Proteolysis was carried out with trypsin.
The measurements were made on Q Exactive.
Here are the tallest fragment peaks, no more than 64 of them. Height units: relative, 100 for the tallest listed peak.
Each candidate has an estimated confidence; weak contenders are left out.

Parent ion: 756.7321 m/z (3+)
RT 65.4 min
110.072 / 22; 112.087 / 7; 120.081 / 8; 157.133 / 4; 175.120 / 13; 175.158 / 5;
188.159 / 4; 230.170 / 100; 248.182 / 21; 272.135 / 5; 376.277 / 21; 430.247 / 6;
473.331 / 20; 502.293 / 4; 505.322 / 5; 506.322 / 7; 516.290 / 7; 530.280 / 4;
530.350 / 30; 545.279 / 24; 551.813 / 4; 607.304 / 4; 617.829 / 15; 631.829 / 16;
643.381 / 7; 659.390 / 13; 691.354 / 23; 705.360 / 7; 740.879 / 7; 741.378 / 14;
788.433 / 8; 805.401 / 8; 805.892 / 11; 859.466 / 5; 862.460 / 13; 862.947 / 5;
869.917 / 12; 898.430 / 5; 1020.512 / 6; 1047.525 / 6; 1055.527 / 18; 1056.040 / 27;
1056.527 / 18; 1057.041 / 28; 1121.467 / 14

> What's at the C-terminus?
Lysine, symbol K.

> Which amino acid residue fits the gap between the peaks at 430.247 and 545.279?
With a residue mass of 115.027, aspartate (D) matches the gap of 115.032.

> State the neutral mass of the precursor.
Evaluating 3 × (m/z − 1.00728) gives 2267.174 Da.

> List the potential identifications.
[+229.1629]-AEDK[+229.1629]EAC[+57.0215]FAEEGPK[+229.1629]
Estimated probability: 0.99

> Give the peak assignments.
120.081 F immonium, 230.170 cleaved tag, 376.277 y1, 430.247 b2, 473.331 y2, 516.290 b5++, 530.350 y3, 545.279 b3, 551.813 b6++, 631.829 b7++, 659.390 y4, 705.360 b8++, 740.879 b9++, 788.433 y5, 805.401 b10++, 859.466 y6, 862.460 y11++, 869.917 b11++, 898.430 b12++

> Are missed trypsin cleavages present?
1, namely after K4.